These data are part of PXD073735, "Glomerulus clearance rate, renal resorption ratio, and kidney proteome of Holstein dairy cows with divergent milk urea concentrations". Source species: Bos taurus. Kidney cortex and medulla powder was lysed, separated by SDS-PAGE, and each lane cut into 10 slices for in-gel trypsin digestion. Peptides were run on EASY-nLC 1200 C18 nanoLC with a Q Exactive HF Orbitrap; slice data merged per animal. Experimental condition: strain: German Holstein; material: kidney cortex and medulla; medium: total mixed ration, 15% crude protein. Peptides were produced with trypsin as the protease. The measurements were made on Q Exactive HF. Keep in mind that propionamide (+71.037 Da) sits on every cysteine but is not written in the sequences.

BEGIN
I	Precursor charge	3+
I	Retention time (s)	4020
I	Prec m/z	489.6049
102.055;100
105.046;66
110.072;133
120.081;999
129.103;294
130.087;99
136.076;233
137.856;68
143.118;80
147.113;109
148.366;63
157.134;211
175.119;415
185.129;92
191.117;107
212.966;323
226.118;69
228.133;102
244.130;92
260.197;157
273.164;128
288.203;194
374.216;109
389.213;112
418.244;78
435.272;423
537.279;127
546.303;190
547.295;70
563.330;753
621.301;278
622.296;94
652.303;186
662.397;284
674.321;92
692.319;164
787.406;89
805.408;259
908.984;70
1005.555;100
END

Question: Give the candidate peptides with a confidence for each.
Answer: FADKETLVQFLR
Probability: 99%

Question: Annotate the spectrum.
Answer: imm(F) 120.08 | y4 563.33 | y3 435.27 | y1 175.12 | y5 662.40 | b7 805.41 | y2 288.20 | y4-17 546.30 | b6 692.32 | a2 191.12 | int(VQ) 228.13 | imm(E) 102.06 | int(DK) 244.13 | b6-18 674.32 | b7-18 787.41 | y3-17 418.24

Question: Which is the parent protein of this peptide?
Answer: Ubiquitin protein ligase E3 component n-recognin 4 (UBR4, A0AAA9TU63), residues 3467 to 3478.

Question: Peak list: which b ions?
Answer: b6 and b7.

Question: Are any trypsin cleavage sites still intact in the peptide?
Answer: 1, C-terminal to K4.